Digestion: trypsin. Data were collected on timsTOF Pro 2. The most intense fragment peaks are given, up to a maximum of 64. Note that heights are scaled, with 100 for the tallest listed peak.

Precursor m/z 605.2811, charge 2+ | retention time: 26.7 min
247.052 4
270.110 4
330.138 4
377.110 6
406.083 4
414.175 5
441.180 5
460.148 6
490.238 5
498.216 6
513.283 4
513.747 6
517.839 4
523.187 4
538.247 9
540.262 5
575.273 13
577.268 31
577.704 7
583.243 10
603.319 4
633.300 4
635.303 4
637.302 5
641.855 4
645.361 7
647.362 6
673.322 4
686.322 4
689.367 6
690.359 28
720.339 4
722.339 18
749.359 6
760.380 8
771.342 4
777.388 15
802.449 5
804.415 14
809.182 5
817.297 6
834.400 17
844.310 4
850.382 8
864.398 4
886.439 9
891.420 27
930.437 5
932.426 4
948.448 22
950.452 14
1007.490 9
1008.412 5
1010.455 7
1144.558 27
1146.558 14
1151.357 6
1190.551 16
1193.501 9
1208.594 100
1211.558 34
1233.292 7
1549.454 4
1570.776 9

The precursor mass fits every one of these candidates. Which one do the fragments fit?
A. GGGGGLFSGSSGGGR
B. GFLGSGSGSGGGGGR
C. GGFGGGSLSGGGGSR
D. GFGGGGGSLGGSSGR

Answer: C, GGFGGGSLSGGGGSR. Per candidate, the matched b and y ions number 3 for A, 1 for B, 9 for C and 4 for D.

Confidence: 99%
Annotated peaks:
490.238: y6
577.268: y7
690.359: y8
777.388: y9
834.400: y10
891.420: y11
948.448: y12
633.300: b8
720.339: b9
673.322: y8-NH3
930.437: y12-H2O